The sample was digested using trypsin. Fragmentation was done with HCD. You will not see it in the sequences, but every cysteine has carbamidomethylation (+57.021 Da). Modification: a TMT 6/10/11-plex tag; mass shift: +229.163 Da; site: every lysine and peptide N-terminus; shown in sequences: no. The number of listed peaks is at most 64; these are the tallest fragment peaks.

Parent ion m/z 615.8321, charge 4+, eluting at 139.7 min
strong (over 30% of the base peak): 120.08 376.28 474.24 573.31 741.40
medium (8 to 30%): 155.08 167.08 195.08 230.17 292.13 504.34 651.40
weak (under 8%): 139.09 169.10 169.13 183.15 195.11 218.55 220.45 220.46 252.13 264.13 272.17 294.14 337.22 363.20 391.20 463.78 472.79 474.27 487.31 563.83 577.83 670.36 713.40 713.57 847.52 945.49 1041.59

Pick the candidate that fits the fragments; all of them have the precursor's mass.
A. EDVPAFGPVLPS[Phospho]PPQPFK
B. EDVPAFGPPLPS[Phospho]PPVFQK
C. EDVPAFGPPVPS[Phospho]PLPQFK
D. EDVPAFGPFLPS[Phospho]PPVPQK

B: EDVPAFGPPLPS[Phospho]PPVFQK.

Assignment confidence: 0.99
Marked peaks: 376.28 -> y1+, 504.34 -> y2+, 651.40 -> y3+, 847.52 -> y5+, 472.79 -> y6++, 474.24 -> b2+, 573.31 -> b3+, 670.36 -> b4+, 741.40 -> b5+, 945.49 -> b7+, 487.31 -> y2-NH3+, 713.40 -> a5+, 155.08 -> int(GP), 169.10 -> int(PA), 195.11 -> int(PP), 252.13 -> int(GPP), 120.08 -> immonium F, 230.17 -> tag ion